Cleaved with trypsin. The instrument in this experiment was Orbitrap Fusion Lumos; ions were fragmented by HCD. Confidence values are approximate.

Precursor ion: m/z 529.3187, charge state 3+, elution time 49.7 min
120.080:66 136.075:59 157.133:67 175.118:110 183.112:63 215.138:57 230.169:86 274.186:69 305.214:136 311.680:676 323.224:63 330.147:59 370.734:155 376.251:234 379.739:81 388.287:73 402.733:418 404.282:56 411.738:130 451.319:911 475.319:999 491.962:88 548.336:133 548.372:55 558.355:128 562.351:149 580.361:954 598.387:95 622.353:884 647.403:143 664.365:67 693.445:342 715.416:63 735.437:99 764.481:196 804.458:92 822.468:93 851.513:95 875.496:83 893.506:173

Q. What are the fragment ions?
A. intact tag = 305.214, b(1)+ = 376.251, y(1)+ = 451.319, b(2)+ = 475.319, b(3)-CH4SO+ = 558.355, y(2)-H2O+ = 562.351, y(2)+ = 580.361, b(3)+ = 622.353, y(3)+ = 693.445, b(4)+ = 735.437, y(4)+ = 764.481, b(5)-H2O+ = 804.458, b(5)+ = 822.468, y(5)+ = 851.513, b(6)-H2O+ = 875.496, b(6)+ = 893.506

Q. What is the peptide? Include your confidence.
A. [TMTpro]-AVM[Oxidation]ISAIEK[TMTpro]
Confidence in the match: 99%

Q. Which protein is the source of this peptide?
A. Splicing factor 3B subunit 3 (SF3B3, Q15393), residues 129 to 137.

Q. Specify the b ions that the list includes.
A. b1, b2, b3, b4, b5 and b6.